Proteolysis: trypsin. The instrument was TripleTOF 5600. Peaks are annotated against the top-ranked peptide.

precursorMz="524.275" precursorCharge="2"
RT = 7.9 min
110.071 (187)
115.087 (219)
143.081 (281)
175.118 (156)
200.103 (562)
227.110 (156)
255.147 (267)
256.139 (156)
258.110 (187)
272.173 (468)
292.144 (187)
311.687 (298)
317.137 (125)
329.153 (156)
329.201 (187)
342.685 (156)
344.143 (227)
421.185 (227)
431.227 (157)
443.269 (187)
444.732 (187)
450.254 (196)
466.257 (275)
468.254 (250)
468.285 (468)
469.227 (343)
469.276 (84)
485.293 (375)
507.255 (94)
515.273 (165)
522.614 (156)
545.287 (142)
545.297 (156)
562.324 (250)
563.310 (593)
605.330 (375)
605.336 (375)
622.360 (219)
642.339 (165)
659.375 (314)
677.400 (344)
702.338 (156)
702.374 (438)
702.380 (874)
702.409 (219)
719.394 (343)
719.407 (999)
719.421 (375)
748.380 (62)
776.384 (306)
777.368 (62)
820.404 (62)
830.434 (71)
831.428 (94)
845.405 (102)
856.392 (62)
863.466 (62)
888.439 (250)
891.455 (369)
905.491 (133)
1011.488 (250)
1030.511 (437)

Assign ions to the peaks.
y1: 175.118
y2: 272.173
y4: 485.293
y5: 622.360
y6: 719.407
b2: 143.081
b3: 200.103
b8: 776.384
y2-NH3: 255.147
y5-NH3: 605.330
y6-NH3: 702.380
y7-H2O: 830.434
y7-NH3: 831.428
y8-NH3: 888.439
y8-NH3(2+): 444.732
b9-NH3: 856.392
a2: 115.087
p-H2O(2+): 515.273
internal AGE: 258.110
internal GEPH: 421.185
internal PHGRP: 545.297
immonium H: 110.071

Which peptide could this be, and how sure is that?
AAGEPHGRPR, probability 99%

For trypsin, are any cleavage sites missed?
No.